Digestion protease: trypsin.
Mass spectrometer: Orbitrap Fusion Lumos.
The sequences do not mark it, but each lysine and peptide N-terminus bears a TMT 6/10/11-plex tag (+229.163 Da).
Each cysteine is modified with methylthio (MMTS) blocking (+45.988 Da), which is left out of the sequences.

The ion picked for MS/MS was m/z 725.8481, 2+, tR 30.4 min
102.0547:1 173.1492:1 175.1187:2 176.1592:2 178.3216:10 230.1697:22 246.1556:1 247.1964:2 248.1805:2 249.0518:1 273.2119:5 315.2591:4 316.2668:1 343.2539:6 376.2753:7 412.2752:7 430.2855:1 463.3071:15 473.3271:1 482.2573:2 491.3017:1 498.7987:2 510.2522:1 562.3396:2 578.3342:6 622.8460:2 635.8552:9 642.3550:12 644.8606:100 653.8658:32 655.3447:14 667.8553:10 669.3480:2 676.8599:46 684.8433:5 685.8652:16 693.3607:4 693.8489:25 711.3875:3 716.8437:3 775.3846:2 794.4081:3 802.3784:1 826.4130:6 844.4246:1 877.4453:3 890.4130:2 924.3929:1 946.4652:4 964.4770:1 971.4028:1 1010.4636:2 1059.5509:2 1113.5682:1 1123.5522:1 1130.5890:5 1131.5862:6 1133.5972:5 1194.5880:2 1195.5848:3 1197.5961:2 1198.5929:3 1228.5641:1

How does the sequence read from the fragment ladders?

The precursor ion at m/z 725.8481 carries charge 2+, so its neutral mass is 1449.682 Da.

y ladder, starting at 19.018 for water plus a proton, read from the C-terminus:
y1 376.2753: +357.2575 = K(+229.16)
y2 463.3071: +87.0318 = S
y3 578.3342: +115.0271 = D
y4 693.3607: +115.0265 = D
y5 794.4081: +101.0474 = T
What remains between the final y ion and the whole peptide (MH+)? 656.28 = an unresolved gap

b series, read from the N-terminus, starting from a proton (1.007):
b1 343.2539: +342.2466 = L/I with the terminal +229.16
b2 510.2522: +166.9983 = S(+79.97)

Between the cleavages of b 510.2522 and y 794.4081, by the precursor mass: 147.04 = M(+15.99)

Peptide matched to the spectrum: LS(ph)M(ox)TDDSK, computed mass 1449.683 Da. The steps do not tell L from I, so the letters chosen there are not shown by the ladders.

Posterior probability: 0.98
Fragment annotation: 676.86: precursor-H3PO4²⁺, 693.85: precursor-CH4SO²⁺, 230.17: cleaved tag, 463.31: y2, 412.28: b2-H3PO4, 376.28: y1, 343.25: b1, 578.33: y3, 315.26: a1, 693.36: y4, 794.41: y5, 877.45: y6-CH4SO, 716.84: precursor-H2O²⁺, 890.41: b6-H3PO4, 482.26: a2, 1010.46: y7-H3PO4, 775.38: b5-H3PO4, 924.39: b6-CH4SO, 510.25: b2